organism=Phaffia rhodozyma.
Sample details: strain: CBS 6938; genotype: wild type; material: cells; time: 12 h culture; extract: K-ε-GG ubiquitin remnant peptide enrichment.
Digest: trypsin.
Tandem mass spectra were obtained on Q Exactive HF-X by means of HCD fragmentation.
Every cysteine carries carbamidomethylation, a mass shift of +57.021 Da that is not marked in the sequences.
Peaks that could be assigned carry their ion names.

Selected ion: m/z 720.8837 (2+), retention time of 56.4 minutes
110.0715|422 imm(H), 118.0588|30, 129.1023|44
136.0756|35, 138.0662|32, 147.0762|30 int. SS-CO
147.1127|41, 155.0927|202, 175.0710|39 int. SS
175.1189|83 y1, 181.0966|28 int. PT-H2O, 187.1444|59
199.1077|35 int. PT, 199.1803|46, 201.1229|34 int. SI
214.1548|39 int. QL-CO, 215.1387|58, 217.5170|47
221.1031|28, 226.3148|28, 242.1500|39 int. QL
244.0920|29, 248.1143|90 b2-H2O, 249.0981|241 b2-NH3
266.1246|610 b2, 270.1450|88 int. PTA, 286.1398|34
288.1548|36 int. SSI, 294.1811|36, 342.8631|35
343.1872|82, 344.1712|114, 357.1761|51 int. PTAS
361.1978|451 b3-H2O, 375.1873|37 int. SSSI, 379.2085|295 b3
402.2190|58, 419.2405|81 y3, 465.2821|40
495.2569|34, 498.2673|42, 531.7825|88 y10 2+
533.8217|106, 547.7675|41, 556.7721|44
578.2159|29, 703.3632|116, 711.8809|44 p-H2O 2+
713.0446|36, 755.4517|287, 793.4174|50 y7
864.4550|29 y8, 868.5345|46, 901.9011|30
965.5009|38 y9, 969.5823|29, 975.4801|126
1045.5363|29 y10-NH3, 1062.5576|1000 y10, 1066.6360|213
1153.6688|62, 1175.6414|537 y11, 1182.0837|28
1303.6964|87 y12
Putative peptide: HQLPTASSSIPFR (prob. 99%)
Formula: C64H101N19O19
Mass error: +0.5 ppm
Matched intensity: 66%
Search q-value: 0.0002
Protein: NAD(+) diphosphatase (A0A0F7SYX7)
Residues: 433-445
Taxon: Phaffia rhodozyma
Measured neutral mass: 1439.753 Da